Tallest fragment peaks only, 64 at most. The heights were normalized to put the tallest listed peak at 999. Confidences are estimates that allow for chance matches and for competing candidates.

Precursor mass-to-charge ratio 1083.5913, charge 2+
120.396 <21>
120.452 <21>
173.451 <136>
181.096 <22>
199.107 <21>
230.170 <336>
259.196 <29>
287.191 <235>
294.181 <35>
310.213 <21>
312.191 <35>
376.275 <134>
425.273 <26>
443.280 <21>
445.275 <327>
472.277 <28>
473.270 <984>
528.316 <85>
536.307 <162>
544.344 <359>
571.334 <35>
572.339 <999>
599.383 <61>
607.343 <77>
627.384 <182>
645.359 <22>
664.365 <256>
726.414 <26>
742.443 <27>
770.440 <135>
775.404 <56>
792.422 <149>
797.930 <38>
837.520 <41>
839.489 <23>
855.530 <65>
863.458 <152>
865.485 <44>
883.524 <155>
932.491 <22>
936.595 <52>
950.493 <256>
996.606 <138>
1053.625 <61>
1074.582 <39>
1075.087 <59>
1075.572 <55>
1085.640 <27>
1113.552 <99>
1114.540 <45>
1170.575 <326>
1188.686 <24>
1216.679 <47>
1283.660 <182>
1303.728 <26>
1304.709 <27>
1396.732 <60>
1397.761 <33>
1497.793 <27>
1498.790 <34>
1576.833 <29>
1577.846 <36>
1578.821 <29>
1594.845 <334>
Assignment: (tmt)-GWVPTLLGYSAQGAC(cam)K(tmt) (99%)
Modified residues: a TMT 6/10/11-plex tag on the N-terminus, carbamidomethylation on C15 and a TMT 6/10/11-plex tag on K16
Formula: C93[13C]8H158N22[15N]2O26S
Calculated monoisotopic mass: 2165.1709 Da
Intensity explained: 86%
Protein: Mitochondrial phosphate carrier protein 3, mitochondrial (MPT3, Q9FMU6)
Position in protein: 135-150
Precursor neutral mass: 2165.168 Da
Matched peaks: 376.275: y(1) +K(tmt), 536.307: y(2) +C(cam), 607.343: y(3) +A, 664.365: y(4) +G, 792.422: y(5) +Q, 863.458: y(6) +A, 950.493: y(7) +S, 1113.552: y(8) +Y, 1170.575: y(9) +G, 1283.660: y(10) +L, 1396.732: y(11) +L, 1497.793: y(12) +T, 1594.845: y(13) +P, 797.930: y(13)++, 287.191: b(1) +(tmt)-G, 473.270: b(2) +W, 572.339: b(3) +V, 770.440: b(5) +PT, 883.524: b(6) +L, 996.606: b(7) +L, 1053.625: b(8) +G, 1303.728: b(10) +YS, 775.404: y(5)-NH3, 1576.833: y(13)-H2O, 259.196: a(1), 445.275: a(2), 544.344: a(3), 742.443: a(5), 855.530: a(6), 1074.582: precursor-H2O++, 1075.087: precursor-NH3++, 181.096: int PT-H2O, 199.107: int PT, 294.181: int PTL-H2O, 312.191: int PTL, 425.273: int PTLL, 645.359: int PTLLGY, 230.170: intact tag, 1498.790: y(12) 13C, 1577.846: y(13)-H2O 13C

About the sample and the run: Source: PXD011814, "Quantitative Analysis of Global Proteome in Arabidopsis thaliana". The sample originates from Arabidopsis thaliana. The sample: material: seedling. The digestion used trypsin. Spectra from Q Exactive, fragmentation method HCD.